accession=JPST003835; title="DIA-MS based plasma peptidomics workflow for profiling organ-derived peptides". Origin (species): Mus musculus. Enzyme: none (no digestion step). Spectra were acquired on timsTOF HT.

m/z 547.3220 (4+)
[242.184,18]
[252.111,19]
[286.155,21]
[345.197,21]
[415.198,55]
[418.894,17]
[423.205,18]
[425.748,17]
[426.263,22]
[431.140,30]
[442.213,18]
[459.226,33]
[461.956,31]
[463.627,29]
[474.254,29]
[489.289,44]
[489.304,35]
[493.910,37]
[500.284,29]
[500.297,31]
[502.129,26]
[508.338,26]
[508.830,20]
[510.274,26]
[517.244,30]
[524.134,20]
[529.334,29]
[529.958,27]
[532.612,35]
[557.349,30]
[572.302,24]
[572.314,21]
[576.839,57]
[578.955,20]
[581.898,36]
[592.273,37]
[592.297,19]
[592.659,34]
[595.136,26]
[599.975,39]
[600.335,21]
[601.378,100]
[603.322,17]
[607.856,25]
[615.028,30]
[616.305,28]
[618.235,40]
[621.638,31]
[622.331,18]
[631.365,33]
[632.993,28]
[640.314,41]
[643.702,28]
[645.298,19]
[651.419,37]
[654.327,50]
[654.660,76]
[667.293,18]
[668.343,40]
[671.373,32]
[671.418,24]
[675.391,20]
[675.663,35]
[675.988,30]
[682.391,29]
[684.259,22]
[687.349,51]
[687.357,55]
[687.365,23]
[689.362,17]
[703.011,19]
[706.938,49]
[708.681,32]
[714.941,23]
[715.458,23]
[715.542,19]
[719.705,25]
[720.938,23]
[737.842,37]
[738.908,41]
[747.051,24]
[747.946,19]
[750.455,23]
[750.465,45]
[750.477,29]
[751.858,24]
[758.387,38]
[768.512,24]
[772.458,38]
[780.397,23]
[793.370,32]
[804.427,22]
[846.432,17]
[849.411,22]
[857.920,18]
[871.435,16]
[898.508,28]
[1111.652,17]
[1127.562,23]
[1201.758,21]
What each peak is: 508.338 -> y9++ | 1201.758 -> y11 | 601.378 -> y11++ | 714.941 -> y13++ | 750.465 -> y14++ | 557.349 -> y16+++ | 517.244 -> b6 | 687.349 -> b8 | 758.387 -> b9 | 242.184 -> y2-H2O
Best hit: AGLM[+15.9949]GAGIAQVSVDKGLKTLLK
ID confidence: toss-up
Precursor neutral mass: 2185.259 Da